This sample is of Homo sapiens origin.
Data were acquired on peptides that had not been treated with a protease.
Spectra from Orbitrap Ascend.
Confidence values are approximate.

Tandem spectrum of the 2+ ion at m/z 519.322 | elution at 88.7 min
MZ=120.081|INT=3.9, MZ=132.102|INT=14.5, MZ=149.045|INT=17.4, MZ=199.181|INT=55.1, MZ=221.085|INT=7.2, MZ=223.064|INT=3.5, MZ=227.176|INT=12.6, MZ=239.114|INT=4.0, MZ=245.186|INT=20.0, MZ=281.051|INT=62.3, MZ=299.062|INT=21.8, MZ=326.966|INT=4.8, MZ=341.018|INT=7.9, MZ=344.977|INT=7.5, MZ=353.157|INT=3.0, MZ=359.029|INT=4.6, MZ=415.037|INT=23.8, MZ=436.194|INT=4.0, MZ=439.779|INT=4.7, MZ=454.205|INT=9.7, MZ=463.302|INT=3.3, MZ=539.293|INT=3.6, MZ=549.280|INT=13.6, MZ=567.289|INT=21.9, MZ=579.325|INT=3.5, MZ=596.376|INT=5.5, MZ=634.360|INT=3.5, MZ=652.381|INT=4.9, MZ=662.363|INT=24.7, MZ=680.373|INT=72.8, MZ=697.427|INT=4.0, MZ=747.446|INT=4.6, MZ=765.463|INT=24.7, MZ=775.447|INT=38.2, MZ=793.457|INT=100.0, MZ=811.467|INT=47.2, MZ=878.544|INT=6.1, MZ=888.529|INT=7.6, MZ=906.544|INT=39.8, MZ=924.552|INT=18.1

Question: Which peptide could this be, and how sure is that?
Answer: IINTHTLLL
How sure: 99%

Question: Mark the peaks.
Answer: 793.457 = b7, 680.373 = b6, 199.181 = a2, 811.467 = y7, 906.544 = b8, 775.447 = b7-H2O, 765.463 = a7, 662.363 = b6-H2O, 245.186 = y2, 924.552 = y8, 132.102 = y1, 227.176 = b2, 454.205 = int(NTHT), 888.529 = b8-H2O, 878.544 = a8, 596.376 = y5, 652.381 = a6, 239.114 = int(TH), 697.427 = y6, 579.325 = b5, 353.157 = int(NTH)

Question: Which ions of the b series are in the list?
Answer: b2, b5, b6, b7 and b8.

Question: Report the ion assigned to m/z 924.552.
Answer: m/z 924.552 corresponds to y8, i.e. the last 8 residues (INTHTLLL), charge 1+.

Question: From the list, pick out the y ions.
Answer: y1, y2, y5, y6, y7 and y8.

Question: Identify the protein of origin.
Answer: Ras GTPase-activating-like protein IQGAP1 (IQGAP1, P46940), residues 1302 to 1310.